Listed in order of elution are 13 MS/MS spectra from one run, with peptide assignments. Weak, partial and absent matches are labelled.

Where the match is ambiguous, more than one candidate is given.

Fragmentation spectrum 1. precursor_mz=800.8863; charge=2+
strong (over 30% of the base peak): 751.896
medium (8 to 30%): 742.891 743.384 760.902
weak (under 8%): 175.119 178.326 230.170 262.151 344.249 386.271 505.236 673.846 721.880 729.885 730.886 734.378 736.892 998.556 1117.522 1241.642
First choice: [+229.1629]-RS[+79.9663]GATGGLSGGESR
P(correct): 0.40
Could also be: [+229.1629]-RSGATGGLS[+79.9663]GGESR, 0.30; [+229.1629]-RSGAT[+79.9663]GGLSGGESR, 0.20
These differ only in where the modification sits.
Protein's organism: Mus musculus
Precursor neutral mass: 1599.758 Da
Annotated peaks for the first candidate:
mz,ion
175.119,y1+
230.170,cleaved tag
262.151,y2+
386.271,b1+
505.236,y5+
751.896,p-H3PO4++
998.556,b9-H3PO4+
1117.522,y13-H3PO4+
1241.642,b12-H3PO4+

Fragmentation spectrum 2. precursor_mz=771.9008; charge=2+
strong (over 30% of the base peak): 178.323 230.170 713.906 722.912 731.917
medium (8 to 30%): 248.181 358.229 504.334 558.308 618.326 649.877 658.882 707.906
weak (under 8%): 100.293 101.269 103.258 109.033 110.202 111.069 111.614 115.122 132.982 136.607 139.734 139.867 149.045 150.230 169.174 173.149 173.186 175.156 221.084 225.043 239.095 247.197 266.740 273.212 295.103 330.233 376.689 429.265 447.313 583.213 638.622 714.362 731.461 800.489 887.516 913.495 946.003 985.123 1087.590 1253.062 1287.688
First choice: [+229.1629]-QAESS[+79.9663]QVK[+229.1629]Q
P(correct): 0.65
Could also be: [+229.1629]-QAES[+79.9663]SQVK[+229.1629]Q, 0.15
These differ only in where the modification sits.
Protein's organism: Mus musculus
Precursor neutral mass: 1541.787 Da
Annotated peaks for the first candidate:
mz,ion
230.170,cleaved tag
330.233,a1+
358.229,b1+
429.265,b2+
504.334,y2+
558.308,b3+
649.877,b8-H3PO4++
714.362,b5-H3PO4+
722.912,p-H3PO4++
731.461,y4+
800.489,y5-H3PO4+
887.516,y6-H3PO4+
1087.590,y8-H3PO4+

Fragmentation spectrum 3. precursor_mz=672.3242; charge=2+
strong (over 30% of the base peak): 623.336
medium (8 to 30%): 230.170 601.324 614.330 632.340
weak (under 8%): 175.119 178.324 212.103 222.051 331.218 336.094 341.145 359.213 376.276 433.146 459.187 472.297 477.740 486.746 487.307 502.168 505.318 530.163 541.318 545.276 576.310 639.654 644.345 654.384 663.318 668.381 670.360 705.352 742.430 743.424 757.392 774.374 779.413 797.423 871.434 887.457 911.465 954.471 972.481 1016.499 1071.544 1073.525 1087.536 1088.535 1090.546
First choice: [+229.1629]-ELS[+79.9663]ESNTVR
P(correct): 0.99
PTMs: a TMT 6/10/11-plex tag on the N-terminus and phosphorylation on S3
Formula: C49[13C]4H92N14[15N]O23P
Matched intensity: 54%
Protein's organism: Mus musculus
Precursor neutral mass: 1342.634 Da
Annotated peaks:
mz,ion
175.119,y1+
230.170,cleaved tag
331.218,a1+
359.213,b1+
472.297,b2+
541.318,b3-H3PO4+
576.310,y5+
623.336,p-H3PO4++
663.318,p-H2O++
670.360,b4-H3PO4+
705.352,y6+
757.392,b5-H3PO4+
774.374,y7-H3PO4+
871.434,b6-H3PO4+
887.457,y8-H3PO4+
972.481,b7-H3PO4+
1071.544,b8-H3PO4+

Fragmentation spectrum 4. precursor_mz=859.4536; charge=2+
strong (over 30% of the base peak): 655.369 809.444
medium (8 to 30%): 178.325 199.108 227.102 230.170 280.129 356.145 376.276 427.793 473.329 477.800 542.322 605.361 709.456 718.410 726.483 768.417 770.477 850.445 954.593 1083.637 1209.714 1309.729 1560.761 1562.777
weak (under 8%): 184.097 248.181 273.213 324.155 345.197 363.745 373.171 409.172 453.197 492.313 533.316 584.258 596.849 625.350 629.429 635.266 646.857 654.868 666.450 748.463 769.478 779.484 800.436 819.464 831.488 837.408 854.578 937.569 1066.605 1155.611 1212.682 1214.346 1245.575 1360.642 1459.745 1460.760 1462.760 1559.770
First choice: no reliable match
Precursor neutral mass: 1716.893 Da

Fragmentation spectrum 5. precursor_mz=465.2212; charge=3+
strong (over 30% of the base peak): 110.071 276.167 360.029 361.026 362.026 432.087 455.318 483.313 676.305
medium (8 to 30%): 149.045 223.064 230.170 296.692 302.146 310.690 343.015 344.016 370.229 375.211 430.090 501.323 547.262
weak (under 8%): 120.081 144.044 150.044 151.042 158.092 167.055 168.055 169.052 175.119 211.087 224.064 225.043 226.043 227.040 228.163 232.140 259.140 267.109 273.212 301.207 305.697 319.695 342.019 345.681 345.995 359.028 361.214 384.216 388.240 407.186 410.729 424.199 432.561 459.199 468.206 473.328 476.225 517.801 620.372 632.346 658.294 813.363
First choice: no confident match
Precursor neutral mass: 1392.642 Da

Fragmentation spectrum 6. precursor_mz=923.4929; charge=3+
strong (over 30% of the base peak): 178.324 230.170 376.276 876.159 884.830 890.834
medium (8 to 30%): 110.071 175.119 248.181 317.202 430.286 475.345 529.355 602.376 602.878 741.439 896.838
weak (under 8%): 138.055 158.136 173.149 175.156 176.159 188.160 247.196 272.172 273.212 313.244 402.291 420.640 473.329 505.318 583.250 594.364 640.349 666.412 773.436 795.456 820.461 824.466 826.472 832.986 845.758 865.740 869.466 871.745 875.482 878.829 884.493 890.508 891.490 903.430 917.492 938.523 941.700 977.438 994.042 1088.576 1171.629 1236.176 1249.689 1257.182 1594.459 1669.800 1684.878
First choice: [+229.1629]-SIVHEEVTK[+229.1629]TS[+79.9663]QASEEVK[+229.1629]
P(correct): 0.90
Could also be: [+229.1629]-SIVHEEVTK[+229.1629]T[+79.9663]SQASEEVK[+229.1629], 0.10
These differ only in where the modification sits.
PTMs: a TMT 6/10/11-plex tag on the N-terminus, a TMT 6/10/11-plex tag on K9, phosphorylation on S11 and a TMT 6/10/11-plex tag on K18
Formula: C108[13C]12H202N26[15N]3O42P
Matched intensity: 42%
Protein's organism: Mus musculus
Precursor neutral mass: 2767.457 Da
Annotated peaks for the first candidate:
mz,ion
110.071,imm(H)
230.170,cleaved tag
317.202,b1+
376.276,y1+
402.291,a2+
430.286,b2+
475.345,y2+
529.355,b3+
666.412,b4+
741.439,b9++
795.456,b5+
820.461,y5+
824.466,y11-H3PO4++
826.472,b11-H3PO4++
890.508,b12-H3PO4++
890.834,p-H3PO4+++
891.490,y6+
917.492,p-H2O+++
938.523,y13-H3PO4++
1088.576,y8-H3PO4+

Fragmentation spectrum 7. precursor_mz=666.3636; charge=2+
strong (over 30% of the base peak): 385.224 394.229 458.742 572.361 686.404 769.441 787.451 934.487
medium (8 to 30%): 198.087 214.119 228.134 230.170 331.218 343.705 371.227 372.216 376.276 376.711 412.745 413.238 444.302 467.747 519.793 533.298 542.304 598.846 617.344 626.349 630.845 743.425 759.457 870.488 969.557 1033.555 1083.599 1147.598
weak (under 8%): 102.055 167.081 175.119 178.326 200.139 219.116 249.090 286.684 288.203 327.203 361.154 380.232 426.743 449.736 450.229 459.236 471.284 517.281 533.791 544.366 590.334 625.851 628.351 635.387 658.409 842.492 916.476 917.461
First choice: no confident match
Precursor neutral mass: 1330.713 Da

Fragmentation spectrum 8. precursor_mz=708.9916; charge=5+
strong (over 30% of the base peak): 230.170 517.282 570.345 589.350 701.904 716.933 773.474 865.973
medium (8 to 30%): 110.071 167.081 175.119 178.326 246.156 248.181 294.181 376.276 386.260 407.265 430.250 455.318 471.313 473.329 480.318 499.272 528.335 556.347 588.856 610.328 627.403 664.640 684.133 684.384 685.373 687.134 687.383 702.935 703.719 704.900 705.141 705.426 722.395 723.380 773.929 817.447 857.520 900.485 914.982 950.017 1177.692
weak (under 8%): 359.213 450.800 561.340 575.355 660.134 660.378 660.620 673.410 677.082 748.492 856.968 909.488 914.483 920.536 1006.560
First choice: [+229.1629]-EASPAPK[+229.1629]PPVLVS[+79.9663]PSGSPQPK[+229.1629]PGPPQAR
P(correct): 0.65
Could also be: [+229.1629]-EASPAPK[+229.1629]PPVLVSPSGS[+79.9663]PQPK[+229.1629]PGPPQAR, 0.15; [+229.1629]-EASPAPK[+229.1629]PPVLVSPS[+79.9663]GSPQPK[+229.1629]PGPPQAR, 0.05
These differ only in where the modification sits.
Protein's organism: Mus musculus
Precursor neutral mass: 3539.922 Da
Annotated peaks for the first candidate:
mz,ion
175.119,y1+
230.170,cleaved tag
246.156,y2+
294.181,internal PPV
359.213,b1+
407.265,internal PPVL
430.250,b2+
499.272,b3-H2O+
517.282,b3+
561.340,b7-H2O++
570.345,b7++
588.856,y9++
685.373,b5+
716.933,b10++
722.395,y7+
748.492,internal PK[+229.1629]PPV
773.474,b11++
856.968,y15-NH3++
857.520,b13-H3PO4++

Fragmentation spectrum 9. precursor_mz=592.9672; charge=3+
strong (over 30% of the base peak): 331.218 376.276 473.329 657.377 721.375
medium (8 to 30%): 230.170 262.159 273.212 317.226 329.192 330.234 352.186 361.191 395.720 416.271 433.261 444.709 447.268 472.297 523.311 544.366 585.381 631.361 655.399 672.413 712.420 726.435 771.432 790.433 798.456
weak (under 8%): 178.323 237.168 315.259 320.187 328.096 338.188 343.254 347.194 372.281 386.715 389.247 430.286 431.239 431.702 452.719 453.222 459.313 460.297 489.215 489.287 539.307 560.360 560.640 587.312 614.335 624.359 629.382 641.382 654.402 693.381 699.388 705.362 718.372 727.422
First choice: unidentified
Precursor neutral mass: 1775.880 Da

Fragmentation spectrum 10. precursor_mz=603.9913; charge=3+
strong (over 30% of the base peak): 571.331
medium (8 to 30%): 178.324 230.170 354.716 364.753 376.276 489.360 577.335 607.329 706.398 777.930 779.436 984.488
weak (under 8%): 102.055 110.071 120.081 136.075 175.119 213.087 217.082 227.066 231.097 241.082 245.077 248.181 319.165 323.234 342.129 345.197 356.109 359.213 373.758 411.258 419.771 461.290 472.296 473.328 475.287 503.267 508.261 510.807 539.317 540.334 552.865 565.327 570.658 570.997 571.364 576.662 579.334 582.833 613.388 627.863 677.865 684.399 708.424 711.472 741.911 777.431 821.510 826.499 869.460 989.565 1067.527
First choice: [+229.1629]-DYVVYDT[+79.9663]RLK[+229.1629]
P(correct): 0.98
PTMs: a TMT 6/10/11-plex tag on the N-terminus, phosphorylation on T7 and a TMT 6/10/11-plex tag on K10
Formula: C74[13C]8H131N16[15N]2O25P
Matched intensity: 58%
Protein's organism: Mus musculus
Precursor neutral mass: 1808.952 Da
Annotated peaks:
mz,ion
136.075,imm(Y)
230.170,cleaved tag
323.234,y3++
345.197,b1+
364.753,y4-H3PO4++
376.276,y1+
489.360,y2+
508.261,b2+
571.331,p-H3PO4+++
579.334,a3+
607.329,b3+
684.399,y9-H3PO4++
706.398,b4+
869.460,b5+
984.488,b6+
1067.527,b7-H3PO4+

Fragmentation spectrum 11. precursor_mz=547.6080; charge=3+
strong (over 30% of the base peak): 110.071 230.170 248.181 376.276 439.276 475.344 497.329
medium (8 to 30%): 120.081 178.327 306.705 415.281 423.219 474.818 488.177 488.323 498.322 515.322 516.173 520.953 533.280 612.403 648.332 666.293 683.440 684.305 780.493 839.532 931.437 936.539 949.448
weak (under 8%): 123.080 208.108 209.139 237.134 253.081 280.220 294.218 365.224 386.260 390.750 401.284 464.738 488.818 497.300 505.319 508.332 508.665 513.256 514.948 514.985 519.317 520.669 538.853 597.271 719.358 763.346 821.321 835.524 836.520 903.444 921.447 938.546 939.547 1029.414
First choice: not identified
Precursor neutral mass: 1639.802 Da

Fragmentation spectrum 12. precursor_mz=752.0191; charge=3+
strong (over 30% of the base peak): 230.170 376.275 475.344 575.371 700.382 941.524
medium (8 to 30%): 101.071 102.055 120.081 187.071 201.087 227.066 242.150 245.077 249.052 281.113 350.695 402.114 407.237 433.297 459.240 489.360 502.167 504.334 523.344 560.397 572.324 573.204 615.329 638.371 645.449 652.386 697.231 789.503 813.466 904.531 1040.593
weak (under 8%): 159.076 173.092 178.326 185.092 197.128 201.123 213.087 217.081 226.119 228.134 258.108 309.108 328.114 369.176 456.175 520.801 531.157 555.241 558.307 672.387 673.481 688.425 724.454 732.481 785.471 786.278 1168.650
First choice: no peptide assigned
Precursor neutral mass: 2253.035 Da

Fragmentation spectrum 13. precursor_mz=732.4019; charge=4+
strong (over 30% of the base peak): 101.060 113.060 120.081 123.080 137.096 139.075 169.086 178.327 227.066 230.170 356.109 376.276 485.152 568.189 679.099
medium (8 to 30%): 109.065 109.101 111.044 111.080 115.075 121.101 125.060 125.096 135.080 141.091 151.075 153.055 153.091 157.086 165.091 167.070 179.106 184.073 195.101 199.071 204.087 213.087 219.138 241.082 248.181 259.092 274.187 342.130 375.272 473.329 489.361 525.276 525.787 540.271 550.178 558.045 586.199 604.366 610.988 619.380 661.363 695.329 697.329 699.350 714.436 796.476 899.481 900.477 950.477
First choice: no confident match
Precursor neutral mass: 2925.578 Da

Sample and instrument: Origin (species): Mus musculus. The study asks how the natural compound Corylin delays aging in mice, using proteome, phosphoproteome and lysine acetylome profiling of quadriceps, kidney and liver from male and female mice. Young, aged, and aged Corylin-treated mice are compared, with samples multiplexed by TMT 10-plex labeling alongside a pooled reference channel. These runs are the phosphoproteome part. Conditions of this sample: strain: C57BL/6J; material: quadriceps muscle; extract: TiO2 phosphopeptide enrichment (acetyl-lysine flow-through); sex: male; mixed groups: young, aged, aged + Corylin, pooled reference. The protease used was trypsin. Mass spectrometer used: Orbitrap Fusion Lumos.